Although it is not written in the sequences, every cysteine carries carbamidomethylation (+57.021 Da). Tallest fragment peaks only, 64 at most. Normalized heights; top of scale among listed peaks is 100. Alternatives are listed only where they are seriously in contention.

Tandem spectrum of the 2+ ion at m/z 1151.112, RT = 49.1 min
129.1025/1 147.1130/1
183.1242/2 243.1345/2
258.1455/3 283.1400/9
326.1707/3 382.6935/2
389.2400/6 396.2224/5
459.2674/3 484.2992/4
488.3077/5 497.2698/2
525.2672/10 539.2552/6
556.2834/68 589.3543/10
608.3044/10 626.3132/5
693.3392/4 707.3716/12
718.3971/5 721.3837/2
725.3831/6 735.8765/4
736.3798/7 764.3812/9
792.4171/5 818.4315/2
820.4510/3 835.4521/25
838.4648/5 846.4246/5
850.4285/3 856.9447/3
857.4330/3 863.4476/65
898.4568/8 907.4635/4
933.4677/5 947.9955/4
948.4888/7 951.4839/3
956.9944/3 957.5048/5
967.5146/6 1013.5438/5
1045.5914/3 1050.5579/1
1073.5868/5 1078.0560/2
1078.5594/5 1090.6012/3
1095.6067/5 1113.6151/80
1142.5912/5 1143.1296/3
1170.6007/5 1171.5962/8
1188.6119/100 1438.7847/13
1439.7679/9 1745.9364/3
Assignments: y1-H2O 129.1025; y1 147.1130; int. LE 243.1345; y2-H2O 258.1455; int. PGQ 283.1400; int. PLD 326.1707; y3 389.2400; int. PGQL 396.2224; y4 488.3077; int. PGQLE 525.2672; b6-NH3 539.2552; b6 556.2834; y5 589.3543; int. PLDPGQ 608.3044; int. PGQLET 626.3132; b7 693.3392; y6 718.3971; b15^2 735.8765; a8 736.3798; b8 764.3812; b16^2 792.4171; a9 835.4521; b9-NH3 846.4246; b17^2 856.9447; b9 863.4476; b18-H2O^2 898.4568; b18^2 907.4635; b19-H2O^2 947.9955; b19-NH3^2 948.4888; b19^2 956.9944; b19^2 iso1 957.5048; b20^2 1013.5438; a11 1045.5914; b11 1073.5868; b21^2 1078.0560; y10-H2O 1095.6067; y10 1113.6151; parent-NH3^2 1142.5912; b12-H2O 1170.6007; b12-NH3 1171.5962; b12 1188.6119; y13 1438.7847; y16 1745.9364
Call: RAVGGDHAVPLDPGQLETVLEK
Certainty: near certain
Bonds covered: 13 of 21
Taxon: Homo sapiens
Order not shown by the fragments: R1-D6, P10-L11, P13-Q15

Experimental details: The sample was obtained from Homo sapiens. Digest: trypsin. Note that fragmentation was by HCD.